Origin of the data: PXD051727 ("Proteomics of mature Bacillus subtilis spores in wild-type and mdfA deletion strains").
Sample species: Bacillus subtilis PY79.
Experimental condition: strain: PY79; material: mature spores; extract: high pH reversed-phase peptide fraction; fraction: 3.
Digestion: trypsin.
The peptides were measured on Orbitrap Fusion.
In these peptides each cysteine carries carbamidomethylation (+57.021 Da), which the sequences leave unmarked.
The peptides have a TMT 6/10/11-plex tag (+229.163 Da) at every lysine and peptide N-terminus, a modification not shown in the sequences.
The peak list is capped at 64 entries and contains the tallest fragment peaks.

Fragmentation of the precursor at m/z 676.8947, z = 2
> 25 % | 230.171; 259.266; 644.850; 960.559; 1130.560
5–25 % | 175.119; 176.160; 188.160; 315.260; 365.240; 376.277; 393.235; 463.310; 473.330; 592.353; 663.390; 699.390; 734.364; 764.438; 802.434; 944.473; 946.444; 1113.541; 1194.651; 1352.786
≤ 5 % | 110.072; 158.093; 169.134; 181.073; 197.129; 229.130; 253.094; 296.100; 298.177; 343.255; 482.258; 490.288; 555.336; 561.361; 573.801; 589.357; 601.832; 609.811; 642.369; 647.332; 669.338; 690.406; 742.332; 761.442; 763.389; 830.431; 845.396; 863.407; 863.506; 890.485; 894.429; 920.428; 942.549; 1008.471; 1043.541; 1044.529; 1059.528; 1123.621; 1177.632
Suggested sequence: YPVTAESK
Probability: 0.99
Precursor error: -0.3 ppm; Bond coverage: 7 of 7; Stretches of unproven order: none
Peak identities: 230.17 [tag ion]; 298.18 [internal PVT]; 365.24 [a1]; 376.28 [y1]; 393.24 [b1]; 463.31 [y2]; 490.29 [b2]; 561.36 [a3]; 589.36 [b3]; 592.35 [y3]; 663.39 [y4]; 690.41 [b4]; 761.44 [b5]; 764.44 [y5]; 863.51 [y6]; 890.49 [b6]; 942.55 [y7-H2O]; 960.56 [y7]; 1352.79 [p]
Probable co-eluting peptide: LM(+15.99)ESGMNVAR (2+), giving 175.12 [y1]; 647.33 [y6]; 734.36 [y7]; 763.39 [b5]; 863.41 [y8]; 894.43 [b6]; 1008.47 [b7]